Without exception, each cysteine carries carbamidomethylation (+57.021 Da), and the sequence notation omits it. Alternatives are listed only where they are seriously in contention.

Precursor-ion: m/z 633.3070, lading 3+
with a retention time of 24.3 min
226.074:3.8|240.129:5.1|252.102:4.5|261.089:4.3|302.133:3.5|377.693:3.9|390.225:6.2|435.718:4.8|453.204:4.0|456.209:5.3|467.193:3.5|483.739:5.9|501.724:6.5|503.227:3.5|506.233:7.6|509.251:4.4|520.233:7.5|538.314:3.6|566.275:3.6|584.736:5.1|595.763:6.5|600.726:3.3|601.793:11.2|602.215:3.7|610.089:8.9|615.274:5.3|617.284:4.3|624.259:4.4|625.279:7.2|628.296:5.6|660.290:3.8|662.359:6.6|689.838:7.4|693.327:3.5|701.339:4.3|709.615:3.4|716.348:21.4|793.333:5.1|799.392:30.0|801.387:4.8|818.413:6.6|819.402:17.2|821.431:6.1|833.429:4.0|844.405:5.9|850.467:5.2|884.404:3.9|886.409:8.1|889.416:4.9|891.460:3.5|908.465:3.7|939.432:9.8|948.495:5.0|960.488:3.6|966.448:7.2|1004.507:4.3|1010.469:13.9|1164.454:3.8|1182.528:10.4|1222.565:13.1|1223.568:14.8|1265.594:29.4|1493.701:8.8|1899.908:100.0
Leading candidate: KEFDPVTAAGETFDKDK
Certainty: 0.90
Modified residues: none; Formula: C84H128N20O30; Monoisotopic mass: 1896.9105 Da; Matched intensity: 23%; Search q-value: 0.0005; Protein match: Phosphatidylinositol transfer protein SFH5 (PDIGIT_LOCUS13756, A0A9W4UQR0); Protein positions: 171-187; Organism: Periconia digitata; Measured neutral mass: 1896.899 Da
Fragment assignments: {"799.392": "b7-H2O", "716.348": "b6", "1010.469": "y9", "939.432": "y8", "1493.701": "y14", "520.233": "b4", "689.838": "y13++", "390.225": "y3", "615.274": "b12-NH3++", "240.129": "b2-H2O", "435.718": "b8-H2O++", "617.284": "b5"}

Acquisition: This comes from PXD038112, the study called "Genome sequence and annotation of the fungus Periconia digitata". Source organism: Periconia digitata. Recorded for this sample: strain: Y3 (CNCM I-4278); material: mycelium. The peptides result from digestion with trypsin. MS/MS acquired on timsTOF Pro.